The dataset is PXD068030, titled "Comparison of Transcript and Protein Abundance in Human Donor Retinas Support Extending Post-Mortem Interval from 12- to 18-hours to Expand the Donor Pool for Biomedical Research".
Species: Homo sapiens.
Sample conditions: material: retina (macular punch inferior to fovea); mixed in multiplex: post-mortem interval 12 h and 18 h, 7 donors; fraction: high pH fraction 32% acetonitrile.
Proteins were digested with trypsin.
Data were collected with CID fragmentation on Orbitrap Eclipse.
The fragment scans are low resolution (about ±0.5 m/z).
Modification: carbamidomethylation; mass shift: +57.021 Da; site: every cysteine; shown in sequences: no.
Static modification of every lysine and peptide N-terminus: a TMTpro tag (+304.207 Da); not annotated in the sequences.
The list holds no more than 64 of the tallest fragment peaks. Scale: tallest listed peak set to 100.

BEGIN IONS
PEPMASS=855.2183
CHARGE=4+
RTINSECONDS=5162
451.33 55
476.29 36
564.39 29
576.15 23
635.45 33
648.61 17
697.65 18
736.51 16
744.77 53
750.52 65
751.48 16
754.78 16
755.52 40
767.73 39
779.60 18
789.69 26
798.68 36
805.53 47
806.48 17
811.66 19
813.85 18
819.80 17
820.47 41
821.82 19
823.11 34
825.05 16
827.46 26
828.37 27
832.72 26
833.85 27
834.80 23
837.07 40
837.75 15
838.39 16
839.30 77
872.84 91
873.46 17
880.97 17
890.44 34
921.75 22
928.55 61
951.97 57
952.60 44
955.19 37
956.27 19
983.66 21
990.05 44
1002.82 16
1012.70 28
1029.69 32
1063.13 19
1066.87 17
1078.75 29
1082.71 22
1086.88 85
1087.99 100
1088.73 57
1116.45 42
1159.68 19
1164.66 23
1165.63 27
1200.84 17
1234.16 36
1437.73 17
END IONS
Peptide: KVN[Deamidated]AEGSVDSVFSQVCTHLDALK
Match probability: 0.95
Formula: C131[13C]21H248N32[15N]6O47S | Calculated monoisotopic mass: 3416.8431 Da | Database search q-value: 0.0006 | Protein's organism: Homo sapiens | Observed mass: 3416.844 Da
Peak labels:
- y1, 451.33
- b3 2+, 476.29
- y2, 564.39
- y3, 635.45
- b7 2+, 648.61
- y4, 750.52
- y4 isotope, 751.48
- b9 2+, 755.52
- y11-H2O 2+, 779.60
- y20 3+, 823.11
- b19 3+, 890.44
- b20 3+, 928.55
- b21 3+, 952.60
- y14 2+, 955.19
- y6-NH3, 983.66
- b22 3+, 990.05
- y15 2+, 1012.70
- b14 2+, 1029.69
- b17-H2O 2+, 1200.84
- y20 2+, 1234.16